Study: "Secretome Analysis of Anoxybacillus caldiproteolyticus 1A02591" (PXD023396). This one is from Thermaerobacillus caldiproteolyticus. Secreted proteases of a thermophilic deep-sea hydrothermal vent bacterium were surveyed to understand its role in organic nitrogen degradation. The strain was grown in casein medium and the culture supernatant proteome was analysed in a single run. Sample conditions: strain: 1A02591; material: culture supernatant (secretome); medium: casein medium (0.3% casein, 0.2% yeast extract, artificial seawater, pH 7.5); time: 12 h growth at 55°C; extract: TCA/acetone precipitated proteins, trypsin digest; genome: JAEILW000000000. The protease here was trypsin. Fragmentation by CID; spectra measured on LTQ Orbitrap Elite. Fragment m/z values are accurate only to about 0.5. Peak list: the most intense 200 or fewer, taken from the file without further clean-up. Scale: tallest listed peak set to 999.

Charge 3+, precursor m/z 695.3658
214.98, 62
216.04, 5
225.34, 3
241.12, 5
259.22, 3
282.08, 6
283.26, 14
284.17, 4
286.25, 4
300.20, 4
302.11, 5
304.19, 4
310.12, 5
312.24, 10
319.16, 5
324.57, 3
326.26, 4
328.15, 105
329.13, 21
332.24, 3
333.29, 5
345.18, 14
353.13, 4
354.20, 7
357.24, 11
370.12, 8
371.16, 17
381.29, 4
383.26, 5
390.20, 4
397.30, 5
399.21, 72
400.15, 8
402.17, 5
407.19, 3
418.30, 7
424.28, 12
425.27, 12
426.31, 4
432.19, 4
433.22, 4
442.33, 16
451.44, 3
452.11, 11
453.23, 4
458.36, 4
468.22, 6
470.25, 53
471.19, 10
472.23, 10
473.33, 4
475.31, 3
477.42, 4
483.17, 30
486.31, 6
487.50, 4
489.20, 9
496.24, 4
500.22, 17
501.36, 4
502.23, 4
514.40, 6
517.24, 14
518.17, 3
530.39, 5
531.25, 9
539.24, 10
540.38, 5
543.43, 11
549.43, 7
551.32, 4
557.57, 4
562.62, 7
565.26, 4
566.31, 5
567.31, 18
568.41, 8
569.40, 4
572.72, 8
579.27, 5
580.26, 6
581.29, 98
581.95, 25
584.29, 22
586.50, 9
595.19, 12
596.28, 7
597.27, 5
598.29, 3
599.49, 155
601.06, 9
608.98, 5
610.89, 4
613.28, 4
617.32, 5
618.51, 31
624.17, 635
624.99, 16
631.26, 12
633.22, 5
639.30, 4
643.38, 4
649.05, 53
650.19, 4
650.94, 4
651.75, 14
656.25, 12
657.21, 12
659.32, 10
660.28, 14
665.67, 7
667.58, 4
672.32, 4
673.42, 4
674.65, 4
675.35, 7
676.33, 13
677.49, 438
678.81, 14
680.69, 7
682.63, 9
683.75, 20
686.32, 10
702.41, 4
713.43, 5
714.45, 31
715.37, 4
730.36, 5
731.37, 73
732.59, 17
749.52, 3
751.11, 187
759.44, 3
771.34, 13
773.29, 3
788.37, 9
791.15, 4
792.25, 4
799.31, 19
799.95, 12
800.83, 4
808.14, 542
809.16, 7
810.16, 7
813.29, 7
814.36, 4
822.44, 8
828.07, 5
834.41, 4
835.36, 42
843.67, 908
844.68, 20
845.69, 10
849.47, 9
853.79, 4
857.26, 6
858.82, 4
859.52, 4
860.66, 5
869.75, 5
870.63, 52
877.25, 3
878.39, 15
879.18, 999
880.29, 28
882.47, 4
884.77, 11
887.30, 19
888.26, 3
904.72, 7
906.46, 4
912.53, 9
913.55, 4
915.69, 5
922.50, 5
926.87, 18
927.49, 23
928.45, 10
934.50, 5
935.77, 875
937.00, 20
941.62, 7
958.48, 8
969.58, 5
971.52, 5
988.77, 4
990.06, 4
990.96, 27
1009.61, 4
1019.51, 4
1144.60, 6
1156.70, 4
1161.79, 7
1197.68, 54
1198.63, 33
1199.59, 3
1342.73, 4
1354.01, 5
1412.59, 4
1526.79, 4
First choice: DVLAANFGVPESAFAHIPTK
ID confidence: high, 99%
Mods: none
Theoretical neutral mass: 2083.0738 Da
From protein: Oxalate decarboxylase (HNR31_001136, A0A7V9Z5H3)
Location: 186-205
Neutral mass: 2083.076 Da
Stretches of unproven order: D1-V2, P10-K20
Peaks accounted for: 214.98 b2; 328.15 b3; 399.21 b4; 400.15 b4 13C; 470.25 b5; 471.19 b5 13C; 584.29 b6; 599.49 y11²⁺; 624.17 y18³⁺; 649.05 y12²⁺; 677.49 y13²⁺; 714.45 b7-NH3; 715.37 b7-NH3 13C; 731.37 b7; 751.11 y14²⁺; 808.14 y15²⁺; 843.67 y16²⁺; 879.18 y17²⁺; 935.77 y18²⁺; 1197.68 y11; 1198.63 y11 13C